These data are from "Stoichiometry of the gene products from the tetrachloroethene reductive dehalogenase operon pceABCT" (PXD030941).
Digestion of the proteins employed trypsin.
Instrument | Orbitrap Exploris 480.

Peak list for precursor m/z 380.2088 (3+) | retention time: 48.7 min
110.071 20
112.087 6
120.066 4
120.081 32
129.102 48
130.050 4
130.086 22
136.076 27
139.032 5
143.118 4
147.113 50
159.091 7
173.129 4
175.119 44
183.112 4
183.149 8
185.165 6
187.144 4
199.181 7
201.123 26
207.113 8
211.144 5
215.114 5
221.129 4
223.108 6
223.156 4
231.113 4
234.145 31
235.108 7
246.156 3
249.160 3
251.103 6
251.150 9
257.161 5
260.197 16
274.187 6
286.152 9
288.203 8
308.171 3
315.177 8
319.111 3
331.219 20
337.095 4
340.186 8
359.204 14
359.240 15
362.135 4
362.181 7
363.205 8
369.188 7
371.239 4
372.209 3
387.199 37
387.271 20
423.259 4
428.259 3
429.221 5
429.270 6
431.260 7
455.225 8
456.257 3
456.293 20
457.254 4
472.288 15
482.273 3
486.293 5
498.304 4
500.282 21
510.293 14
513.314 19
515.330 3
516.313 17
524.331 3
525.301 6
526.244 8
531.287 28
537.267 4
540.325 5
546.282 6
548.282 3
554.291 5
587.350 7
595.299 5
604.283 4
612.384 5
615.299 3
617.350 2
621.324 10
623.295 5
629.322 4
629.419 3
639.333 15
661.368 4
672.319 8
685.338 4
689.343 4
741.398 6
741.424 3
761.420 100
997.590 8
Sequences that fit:
1. RETLESYIK - 0.99
PTMs: none
Formula: C50H83N13O17
Calculated mass: 1137.6030 Da
Precursor mass error: +1.4 ppm
Cleavages seen: 7 of 8
Peak assignments:
ion	m/z
Imm-R-17	112.087
y1-18	129.102
y1-17	130.086
Imm-Y	136.076
y1	147.113
y2	260.197
b2	286.152
a3	359.204
b3-18	369.188
b3	387.199
y3	423.259
a4	472.288
b4-18	482.273
b4	500.282
y4	510.293
y5-18	621.324
b5	629.322
y5	639.333